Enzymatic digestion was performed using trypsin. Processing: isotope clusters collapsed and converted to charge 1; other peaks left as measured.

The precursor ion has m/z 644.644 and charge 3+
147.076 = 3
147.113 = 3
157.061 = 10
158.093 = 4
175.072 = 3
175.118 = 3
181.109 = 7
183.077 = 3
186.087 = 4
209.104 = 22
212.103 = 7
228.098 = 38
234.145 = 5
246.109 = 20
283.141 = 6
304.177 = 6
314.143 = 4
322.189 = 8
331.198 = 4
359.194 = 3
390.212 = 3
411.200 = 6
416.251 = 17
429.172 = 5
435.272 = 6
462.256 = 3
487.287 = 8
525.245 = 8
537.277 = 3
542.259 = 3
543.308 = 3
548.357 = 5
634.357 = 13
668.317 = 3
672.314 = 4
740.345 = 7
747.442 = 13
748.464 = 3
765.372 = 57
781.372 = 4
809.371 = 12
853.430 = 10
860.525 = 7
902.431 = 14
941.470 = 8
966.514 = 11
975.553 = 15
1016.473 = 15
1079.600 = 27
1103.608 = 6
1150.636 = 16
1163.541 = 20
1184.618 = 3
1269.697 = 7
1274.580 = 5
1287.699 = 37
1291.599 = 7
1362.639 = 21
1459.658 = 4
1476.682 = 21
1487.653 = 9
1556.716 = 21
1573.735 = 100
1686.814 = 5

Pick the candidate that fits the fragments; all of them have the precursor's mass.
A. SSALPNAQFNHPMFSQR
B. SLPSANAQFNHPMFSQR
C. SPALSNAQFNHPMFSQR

Answer: A, SSALPNAQFNHPMFSQR. Matching the b and y ions to the spectrum gives 16 for A, 11 for B and 11 for C.

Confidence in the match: 99%
Peak identities: 175.118 y1 | 390.212 y3 | 537.277 y4 | 668.317 y5 | 765.372 y6 | 902.431 y7 | 1016.473 y8 | 1163.541 y9 | 1291.599 y10 | 1362.639 y11 | 1476.682 y12 | 1573.735 y13 | 1686.814 y14 | 175.072 b2 | 246.109 b3 | 359.194 b4 | 158.093 y1-NH3 | 1274.580 y10-NH3 | 1459.658 y12-NH3 | 1556.716 y13-NH3 | 157.061 b2-H2O | 228.098 b3-H2O | 147.076 a2 | 331.198 a4 | 186.087 internal-NA | 212.103 internal-PN | 283.141 internal-PNA | 411.200 internal-PNAQ | 672.314 internal-PNAQFN